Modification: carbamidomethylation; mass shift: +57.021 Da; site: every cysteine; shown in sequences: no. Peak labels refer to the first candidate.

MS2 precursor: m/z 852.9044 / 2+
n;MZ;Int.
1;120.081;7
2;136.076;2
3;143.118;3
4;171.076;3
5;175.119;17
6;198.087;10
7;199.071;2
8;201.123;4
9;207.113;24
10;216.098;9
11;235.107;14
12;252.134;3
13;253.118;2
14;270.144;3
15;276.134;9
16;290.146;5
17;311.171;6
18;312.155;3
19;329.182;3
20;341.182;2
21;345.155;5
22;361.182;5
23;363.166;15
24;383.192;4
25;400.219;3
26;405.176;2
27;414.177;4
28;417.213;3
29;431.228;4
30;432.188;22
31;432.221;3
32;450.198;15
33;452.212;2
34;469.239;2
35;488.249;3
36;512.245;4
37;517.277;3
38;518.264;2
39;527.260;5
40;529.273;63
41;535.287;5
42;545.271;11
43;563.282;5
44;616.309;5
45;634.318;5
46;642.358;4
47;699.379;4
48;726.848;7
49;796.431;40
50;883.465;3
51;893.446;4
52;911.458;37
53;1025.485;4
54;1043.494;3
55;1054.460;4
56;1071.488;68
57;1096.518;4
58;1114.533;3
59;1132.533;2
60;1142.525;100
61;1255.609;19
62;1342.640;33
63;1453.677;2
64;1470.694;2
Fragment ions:
y1 +R 175.119
y2 +D 290.146
y3 +A 361.182
y4 +A 432.221
y5 +P 529.273
y6 +L 642.358
y7 +G 699.379
y8 +P 796.431
y9 +S(+27.99) 911.458
y10 +C 1071.488
y11 +A 1142.525
y12 +L 1255.609
y13 +S 1342.640
y14 +Q 1470.694
b2 +SF 235.107
b3 +Q 363.166
b4 +S 450.198
b5 +L 563.282
b6 +A 634.318
y5-NH3 512.245
y9-H2O 893.446
y10-NH3 1054.460
y14-NH3 1453.677
y14-H2O^2 726.848
b3-H2O 345.155
b4-H2O 432.188
b5-H2O 545.271
b6-H2O 616.309
a2 207.113
a5 535.287
internal-QS-H2O 198.087
internal-SL 201.123
internal-QS 216.098
internal-FQ 276.134
internal-QSL-H2O 311.171
internal-QSL 329.182
internal-S(+27.99)PGL 383.192
internal-QSLA 400.219
Imm-F 120.081
Peptide call: SFQSLACS(+27.99)PGLPAADR [highly likely, 90%]
Mods: formylation on S8; Molecular formula: C72H113N21O25S; Monoisotopic mass: 1703.7937 Da; Explained intensity: 89%; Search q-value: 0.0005; Neutral mass: 1703.794 Da; Order taken from the database: S1-F2

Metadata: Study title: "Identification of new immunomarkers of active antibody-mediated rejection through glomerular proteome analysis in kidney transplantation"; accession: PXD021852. Sample from Homo sapiens. Fifty glomerular sections laser-microdissected from FFPE biopsies; formalin cross-link reversal, short SDS-PAGE, in-gel trypsin digestion; nanoLC C18 50 cm, 55 min gradient, Orbitrap Fusion Lumos positive DDA HCD; Mascot search, label-free XIC quantification. Cleaved with trypsin. The peptides were measured on Orbitrap Fusion Lumos.